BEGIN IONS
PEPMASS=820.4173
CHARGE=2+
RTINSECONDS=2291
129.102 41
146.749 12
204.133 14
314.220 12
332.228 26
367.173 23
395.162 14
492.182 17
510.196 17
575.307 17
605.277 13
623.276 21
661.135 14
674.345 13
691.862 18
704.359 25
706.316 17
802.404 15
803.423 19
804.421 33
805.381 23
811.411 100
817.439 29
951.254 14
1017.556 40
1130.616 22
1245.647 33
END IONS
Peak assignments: y1-H2O (129.102) | y2 (204.133) | y3-H2O (314.220) | y3 (332.228) | a4 (367.173) | b4 (395.162) | b5-H2O (492.182) | b5 (510.196) | y5 (575.307) | b6-H2O (605.277) | b6 (623.276) | y12++ (691.862) | y6 (704.359) | b7-H2O (706.316) | b8-H2O (805.381) | p-H2O++ (811.411) | y7 (817.439) | y9 (1017.556) | y11 (1245.647)
Candidates, best first:
- EAGHDLTVIENEKGK	99%
PTMs: none
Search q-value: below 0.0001
Measured neutral mass: 1638.820 Da
Stretches of unproven order: E1-G3, T7-V8, N11-E12, G14-K15

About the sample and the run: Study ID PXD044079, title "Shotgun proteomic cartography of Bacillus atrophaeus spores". This sample is of Bacillus atrophaeus ATCC 9372 origin. Sample details: strain: ATCC 9372; material: spores; extract: SDS-PAGE single band, trypsin digest. Digest: trypsin. MS used: Q Exactive HF.